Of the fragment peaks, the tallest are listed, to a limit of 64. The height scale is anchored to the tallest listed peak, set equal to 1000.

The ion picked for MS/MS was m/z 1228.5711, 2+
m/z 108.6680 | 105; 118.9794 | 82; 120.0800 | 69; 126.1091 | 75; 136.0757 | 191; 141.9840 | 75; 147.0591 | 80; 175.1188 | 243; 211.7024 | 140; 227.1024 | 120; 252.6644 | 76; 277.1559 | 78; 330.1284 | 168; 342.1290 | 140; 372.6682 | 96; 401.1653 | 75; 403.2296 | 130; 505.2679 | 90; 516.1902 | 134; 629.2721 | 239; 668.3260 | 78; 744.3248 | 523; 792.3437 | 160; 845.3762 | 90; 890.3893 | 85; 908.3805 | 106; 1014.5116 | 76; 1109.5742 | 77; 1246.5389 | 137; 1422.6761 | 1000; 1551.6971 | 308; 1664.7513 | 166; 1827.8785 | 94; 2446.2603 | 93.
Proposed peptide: DDVADLYLEPSEVSEDYIANAK
Match confidence: probable, 90%
PTMs: none
Formula: C107H162N24O42
Calculated monoisotopic mass: 2455.1278 Da
Mass error: -0.1 ppm
Explained intensity: 52%
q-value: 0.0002
Protein: 5-dehydro-2-deoxygluconokinase (iolC, P42414)
Protein positions: 118-139
Order not shown by the fragments: D1-V3, P10-I18, A19-K22
What each peak is: [(403.2296, "y4"), (1422.6761, "y13"), (1551.6971, "y14"), (1827.8785, "y16"), (330.1284, "b3"), (401.1653, "b4"), (516.1902, "b5"), (629.2721, "b6"), (792.3437, "b7"), (227.1024, "internal EP"), (277.1559, "internal LY"), (505.2679, "internal DLYL"), (136.0757, "imm(Y)")]

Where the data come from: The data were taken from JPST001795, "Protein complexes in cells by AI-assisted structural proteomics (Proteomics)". Sample origin: Bacillus subtilis subsp. subtilis str. 168. Conditions of this sample: strain: 168. Digestion was done with trypsin. The mass spectrometer used for acquisition was Q Exactive.